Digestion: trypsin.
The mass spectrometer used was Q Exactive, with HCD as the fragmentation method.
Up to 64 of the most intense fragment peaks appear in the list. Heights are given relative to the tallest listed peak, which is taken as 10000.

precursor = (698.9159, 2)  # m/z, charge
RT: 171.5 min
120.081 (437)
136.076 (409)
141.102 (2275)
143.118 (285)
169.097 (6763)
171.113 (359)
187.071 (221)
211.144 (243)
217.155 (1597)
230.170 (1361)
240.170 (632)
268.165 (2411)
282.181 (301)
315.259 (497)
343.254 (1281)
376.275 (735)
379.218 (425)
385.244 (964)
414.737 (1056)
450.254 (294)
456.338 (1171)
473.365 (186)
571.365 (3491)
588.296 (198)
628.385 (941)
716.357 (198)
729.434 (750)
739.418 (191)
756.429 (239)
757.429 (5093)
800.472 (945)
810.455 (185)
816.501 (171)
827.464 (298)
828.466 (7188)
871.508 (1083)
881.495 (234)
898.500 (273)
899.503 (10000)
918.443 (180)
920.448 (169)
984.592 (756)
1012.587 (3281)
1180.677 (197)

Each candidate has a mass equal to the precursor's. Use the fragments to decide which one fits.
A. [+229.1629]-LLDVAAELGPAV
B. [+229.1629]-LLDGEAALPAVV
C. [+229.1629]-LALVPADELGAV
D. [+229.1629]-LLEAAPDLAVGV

Choose B, [+229.1629]-LLDGEAALPAVV. Matched b and y ions per candidate: 3 for A, 11 for B, 1 for C and 2 for D.

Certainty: 0.99
Peak annotations: b7 899.50, b6 828.47, PA internal 169.10, b5 757.43, b3 571.37, b8 1012.59, PAV internal 268.17, PA-28 internal 141.10, y2 217.16, intact tag 230.17, b1 343.25, b2 456.34, a7 871.51, y4 385.24, a6 800.47, b4 628.39, a8 984.59, a5 729.43, a1 315.26, AV internal 171.11, ALP internal 282.18, AV-28 internal 143.12, LP internal 211.14, b7-18 881.50, GE internal 187.07, b10 1180.68, b5-18 739.42, b6-18 810.46